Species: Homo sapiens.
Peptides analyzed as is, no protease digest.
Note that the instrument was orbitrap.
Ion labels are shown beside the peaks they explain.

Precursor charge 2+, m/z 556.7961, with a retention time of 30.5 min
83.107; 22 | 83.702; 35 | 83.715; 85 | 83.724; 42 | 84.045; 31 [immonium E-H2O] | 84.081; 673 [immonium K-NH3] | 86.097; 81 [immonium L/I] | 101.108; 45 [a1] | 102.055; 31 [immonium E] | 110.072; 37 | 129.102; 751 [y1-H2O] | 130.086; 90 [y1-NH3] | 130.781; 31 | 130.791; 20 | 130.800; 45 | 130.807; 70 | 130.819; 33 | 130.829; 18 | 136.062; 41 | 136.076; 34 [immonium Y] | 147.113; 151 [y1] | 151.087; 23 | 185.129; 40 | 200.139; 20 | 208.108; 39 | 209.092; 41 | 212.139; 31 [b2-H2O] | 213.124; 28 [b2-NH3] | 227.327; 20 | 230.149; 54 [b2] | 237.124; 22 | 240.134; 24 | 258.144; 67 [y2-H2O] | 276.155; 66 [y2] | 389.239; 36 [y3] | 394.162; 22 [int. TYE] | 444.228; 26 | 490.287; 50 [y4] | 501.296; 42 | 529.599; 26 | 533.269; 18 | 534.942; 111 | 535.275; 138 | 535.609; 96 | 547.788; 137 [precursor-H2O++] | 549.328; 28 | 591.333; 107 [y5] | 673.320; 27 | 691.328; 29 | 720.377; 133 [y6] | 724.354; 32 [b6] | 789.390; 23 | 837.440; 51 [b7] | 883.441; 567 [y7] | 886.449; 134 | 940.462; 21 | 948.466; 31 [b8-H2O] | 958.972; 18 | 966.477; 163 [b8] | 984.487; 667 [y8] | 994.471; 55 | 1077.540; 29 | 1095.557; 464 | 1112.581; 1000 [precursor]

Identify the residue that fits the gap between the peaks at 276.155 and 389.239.
The match is leucine or isoleucine (L/I): gap 113.084, residue mass 113.084.

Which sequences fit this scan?
* KTYETTLEK	99%

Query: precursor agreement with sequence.
Calculated m/z 556.7953 implies an error of +1.4 ppm.

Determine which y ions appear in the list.
y1, y2, y3, y4, y5, y6, y7 and y8.